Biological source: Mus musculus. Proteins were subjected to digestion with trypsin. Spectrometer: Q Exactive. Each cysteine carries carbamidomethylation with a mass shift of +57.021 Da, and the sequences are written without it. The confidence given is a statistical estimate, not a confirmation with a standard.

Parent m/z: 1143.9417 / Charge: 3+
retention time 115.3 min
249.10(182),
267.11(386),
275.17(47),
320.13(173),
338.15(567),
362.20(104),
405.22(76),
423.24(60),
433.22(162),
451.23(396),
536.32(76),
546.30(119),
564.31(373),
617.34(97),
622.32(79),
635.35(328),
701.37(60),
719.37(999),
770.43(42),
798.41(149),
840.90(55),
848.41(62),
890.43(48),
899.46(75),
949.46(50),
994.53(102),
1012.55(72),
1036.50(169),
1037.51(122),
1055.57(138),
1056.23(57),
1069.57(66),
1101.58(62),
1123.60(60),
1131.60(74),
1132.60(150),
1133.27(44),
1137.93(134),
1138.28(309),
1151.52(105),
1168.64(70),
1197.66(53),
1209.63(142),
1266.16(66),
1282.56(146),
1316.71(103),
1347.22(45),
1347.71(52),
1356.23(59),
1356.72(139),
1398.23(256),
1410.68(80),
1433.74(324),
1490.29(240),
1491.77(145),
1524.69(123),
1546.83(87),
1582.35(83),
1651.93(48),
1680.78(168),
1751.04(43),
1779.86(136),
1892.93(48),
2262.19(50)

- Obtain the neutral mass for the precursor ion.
  3428.803 Da, from (m/z − 1.00728) × 3.

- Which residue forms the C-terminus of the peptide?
  K, lysine.

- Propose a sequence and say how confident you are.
  EHALLAYTLGVKQLIVGVNKMDSTEPPYSQK (firm, 99%)

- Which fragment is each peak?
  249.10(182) [b2-H2O],
267.11(386) [b2],
275.17(47) [y2],
320.13(173) [b3-H2O],
338.15(567) [b3],
362.20(104) [y3],
405.22(76) [?],
423.24(60) [a4],
433.22(162) [b4-H2O],
451.23(396) [b4],
536.32(76) [a5],
546.30(119) [b5-H2O],
564.31(373) [b5],
617.34(97) [b6-H2O],
622.32(79) [y5],
635.35(328) [b6],
701.37(60) [y6-H2O],
719.37(999) [y6],
770.43(42) [?],
798.41(149) [b7],
840.90(55) [y15++],
848.41(62) [y7],
890.43(48) [y16++],
899.46(75) [b8],
949.46(50) [y8],
994.53(102) [b9-H2O],
1012.55(72) [b9],
1036.50(169) [y9],
1037.51(122) [?],
1055.57(138) [?],
1056.23(57) [?],
1069.57(66) [b10],
1101.58(62) [?],
1123.60(60) [?],
1131.60(74) [y20++],
1132.60(150) [?],
1133.27(44) [?],
1137.93(134) [p-H2O+++],
1138.28(309) [p-NH3+++],
1151.52(105) [y10],
1168.64(70) [b11],
1197.66(53) [b22++],
1209.63(142) [y22++],
1266.16(66) [y23++],
1282.56(146) [y11],
1316.71(103) [y24++],
1347.22(45) [b25-H2O++],
1347.71(52) [b25-NH3++],
1356.23(59) [b25++],
1356.72(139) [?],
1398.23(256) [y25++],
1410.68(80) [?],
1433.74(324) [y26++],
1490.29(240) [y27++],
1491.77(145) [?],
1524.69(123) [y13],
1546.83(87) [y28++],
1582.35(83) [y29++],
1651.93(48) [?],
1680.78(168) [y15],
1751.04(43) [?],
1779.86(136) [y16],
1892.93(48) [y17],
2262.19(50) [y20]

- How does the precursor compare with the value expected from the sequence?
  The mass error is +0.6 ppm, as the calculated m/z is 1143.9411.